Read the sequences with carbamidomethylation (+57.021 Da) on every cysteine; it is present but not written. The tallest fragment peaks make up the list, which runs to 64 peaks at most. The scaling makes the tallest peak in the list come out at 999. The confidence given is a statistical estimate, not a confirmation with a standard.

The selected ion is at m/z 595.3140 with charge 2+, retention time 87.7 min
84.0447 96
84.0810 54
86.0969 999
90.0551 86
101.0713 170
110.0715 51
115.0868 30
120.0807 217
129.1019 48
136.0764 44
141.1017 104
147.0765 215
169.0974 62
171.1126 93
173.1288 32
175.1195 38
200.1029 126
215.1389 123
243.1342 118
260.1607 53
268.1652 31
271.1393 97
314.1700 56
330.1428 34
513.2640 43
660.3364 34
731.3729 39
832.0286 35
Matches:
1. LEAAQFAAQLGA, firm
Mods: none; Formula: C53H84N14O17; Theoretical neutral mass: 1188.6139 Da; Mass error: -0.4 ppm; Share of listed intensity explained: 82%; Bond coverage: 8 of 11; Measured neutral mass: 1188.613 Da; Order not shown by the fragments: L1-E2, A4-Q5, A8-Q9
Fragment matches:
ion	m/z
y1	90.0551
y2	147.0765
y3	260.1607
b2	243.1342
b3	314.1700
b5	513.2640
b6	660.3364
b7	731.3729
a2	215.1389
int LG	171.1126
int AQ	200.1029
int AAQ	271.1393
immonium E-H2O	84.0447
immonium L/I	86.0969
immonium Q	101.0713
immonium F	120.0807

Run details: This sample is of Microbacterium sp. origin. The proteins underwent trypsin digestion. Instrument: Q Exactive HF.